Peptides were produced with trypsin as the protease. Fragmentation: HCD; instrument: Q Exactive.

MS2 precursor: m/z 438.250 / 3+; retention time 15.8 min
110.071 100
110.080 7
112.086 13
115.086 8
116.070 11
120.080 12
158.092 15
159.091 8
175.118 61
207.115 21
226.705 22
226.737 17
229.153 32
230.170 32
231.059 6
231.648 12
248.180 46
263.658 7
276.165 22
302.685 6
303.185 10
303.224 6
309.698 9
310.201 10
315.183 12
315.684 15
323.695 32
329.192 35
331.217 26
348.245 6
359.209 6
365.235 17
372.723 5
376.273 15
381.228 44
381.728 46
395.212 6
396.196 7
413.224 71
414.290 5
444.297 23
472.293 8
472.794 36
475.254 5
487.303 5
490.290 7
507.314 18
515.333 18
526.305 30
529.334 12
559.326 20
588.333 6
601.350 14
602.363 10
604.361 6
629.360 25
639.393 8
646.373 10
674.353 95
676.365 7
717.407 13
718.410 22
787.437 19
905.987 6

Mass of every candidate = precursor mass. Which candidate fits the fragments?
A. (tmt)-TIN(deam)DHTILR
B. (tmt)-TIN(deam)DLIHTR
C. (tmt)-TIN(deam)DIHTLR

Chosen: B ((tmt)-TIN(deam)DLIHTR). b and y ions matched to peaks: 6 for A, 12 for B and 9 for C.

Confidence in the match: almost certain, 99%
Fragment assignments: 110.071 is imm. H, 112.086 is imm. R-NH3, 158.092 is y1-NH3, 175.118 is y1, 207.115 is y3 2+, 230.170 is tag ion, 231.059 is internal N(deam)D, 263.658 is y4 2+, 276.165 is y2, 303.224 is a1, 331.217 is b1, 395.212 is y3-H2O, 396.196 is y3-NH3, 413.224 is y3, 444.297 is b2, 526.305 is y4, 559.326 is b3, 639.393 is y5, 674.353 is b4, 787.437 is b5